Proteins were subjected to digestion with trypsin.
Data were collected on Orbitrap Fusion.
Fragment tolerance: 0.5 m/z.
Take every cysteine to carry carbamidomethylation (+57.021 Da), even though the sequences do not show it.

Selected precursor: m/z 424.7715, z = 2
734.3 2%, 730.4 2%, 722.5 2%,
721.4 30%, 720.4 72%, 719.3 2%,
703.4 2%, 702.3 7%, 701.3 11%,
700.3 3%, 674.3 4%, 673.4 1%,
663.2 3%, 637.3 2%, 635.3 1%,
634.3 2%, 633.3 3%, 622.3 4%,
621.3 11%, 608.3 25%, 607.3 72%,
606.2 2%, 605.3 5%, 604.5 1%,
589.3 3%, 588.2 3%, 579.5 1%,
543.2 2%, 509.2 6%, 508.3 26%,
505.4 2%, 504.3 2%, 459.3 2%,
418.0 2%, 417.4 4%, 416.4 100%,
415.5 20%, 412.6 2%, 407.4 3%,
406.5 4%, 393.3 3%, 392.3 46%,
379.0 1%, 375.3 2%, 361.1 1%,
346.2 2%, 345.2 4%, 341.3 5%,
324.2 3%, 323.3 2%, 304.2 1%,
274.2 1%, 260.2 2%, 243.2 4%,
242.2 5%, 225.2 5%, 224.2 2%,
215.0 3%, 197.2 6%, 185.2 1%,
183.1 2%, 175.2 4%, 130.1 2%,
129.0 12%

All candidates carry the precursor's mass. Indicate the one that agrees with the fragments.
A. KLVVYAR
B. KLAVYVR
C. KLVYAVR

C - KLVYAVR. Matched ions (b and y): 9 for A, 9 for B and 12 for C.

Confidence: confident
What each peak is: 175.2 (y1), 225.2 (b2-NH3), 242.2 (b2), 323.3 (b3-H2O), 324.2 (b3-NH3), 341.3 (b3), 345.2 (y3), 415.5 (precursor-H2O 2+), 504.3 (b4), 508.3 (y4), 509.2 (y4 isotope), 607.3 (y5), 608.3 (y5 isotope), 674.3 (b6), 720.4 (y6), 721.4 (y6 isotope)